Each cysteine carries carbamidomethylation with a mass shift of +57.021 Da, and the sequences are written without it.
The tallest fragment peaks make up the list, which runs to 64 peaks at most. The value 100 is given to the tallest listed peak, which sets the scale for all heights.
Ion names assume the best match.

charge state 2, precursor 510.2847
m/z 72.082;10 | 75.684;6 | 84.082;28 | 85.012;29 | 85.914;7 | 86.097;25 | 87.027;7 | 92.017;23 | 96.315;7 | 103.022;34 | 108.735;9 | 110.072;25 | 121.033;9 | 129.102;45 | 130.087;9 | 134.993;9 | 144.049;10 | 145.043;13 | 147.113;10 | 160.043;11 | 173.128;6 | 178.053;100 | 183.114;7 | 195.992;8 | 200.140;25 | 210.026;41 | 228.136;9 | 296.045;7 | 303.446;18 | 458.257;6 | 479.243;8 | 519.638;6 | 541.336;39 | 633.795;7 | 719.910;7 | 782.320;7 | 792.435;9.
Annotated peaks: 147.11 = y1, 541.34 = y5, 792.44 = y7, 228.14 = b2, 479.24 = b4, 129.10 = y1-H2O, 130.09 = y1-NH3, 200.14 = a2, 84.08 = imm. K-NH3, 86.10 = imm. L/I, 110.07 = imm. H
Proposed sequence: NLNHPPLSK (good)
Mods: none
Precursor mass error: -1.1 ppm
Observed mass: 1018.555 Da

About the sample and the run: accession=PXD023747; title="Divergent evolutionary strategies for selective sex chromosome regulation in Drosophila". The material is from Drosophila virilis. The sample: treatment: FLAG pull-down of MSL2vir-FLAG; extract: anti-FLAG affinity purification, on-bead tryptic digest. The protease here was trypsin. Setup: Q Exactive HF, HCD.